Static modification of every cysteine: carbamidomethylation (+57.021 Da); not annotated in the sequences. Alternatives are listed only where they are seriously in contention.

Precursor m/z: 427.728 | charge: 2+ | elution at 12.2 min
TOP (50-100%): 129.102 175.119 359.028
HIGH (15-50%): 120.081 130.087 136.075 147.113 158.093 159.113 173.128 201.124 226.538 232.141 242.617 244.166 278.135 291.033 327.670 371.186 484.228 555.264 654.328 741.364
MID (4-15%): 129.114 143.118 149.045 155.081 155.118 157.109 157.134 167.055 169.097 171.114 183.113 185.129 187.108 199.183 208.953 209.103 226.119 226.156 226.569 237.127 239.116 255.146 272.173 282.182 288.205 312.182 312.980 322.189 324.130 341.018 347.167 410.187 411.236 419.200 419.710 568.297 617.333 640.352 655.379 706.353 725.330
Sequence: ISVAHDGR (99%)
Mods: none
Formula: C35H59N13O12
Monoisotopic mass: 853.4406 Da
Explained intensity: 41%
Backbone bonds with an ion: 7 of 7
Observed mass: 853.441 Da
Peak labels: y1 175.119, y5 555.264, y7 741.364, y2 232.141, y7^2 371.186, y4^2 242.617, a2 173.128, y6 654.328, b2 201.124, y5^2 278.135, y4 484.228, y1-NH3 158.093, y6^2 327.670, y3 347.167, b3-H2O 282.182, b2-H2O 183.113, immonium R 129.114, y1-H2O 157.109, int. AHD 324.130

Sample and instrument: Proteins recovered from the wall material of a royal tomb were analysed by metaproteomics, without prior assumptions, to identify proteins and their taxonomic origins and so reconstruct the materials used in consecration rituals. One wall sample was prepared with short or long SDS-PAGE migration, with or without cysteine-modifying reagents. Experimental condition: material: tomb wall material. Cleavage enzyme: trypsin. Spectra from Orbitrap Exploris 480.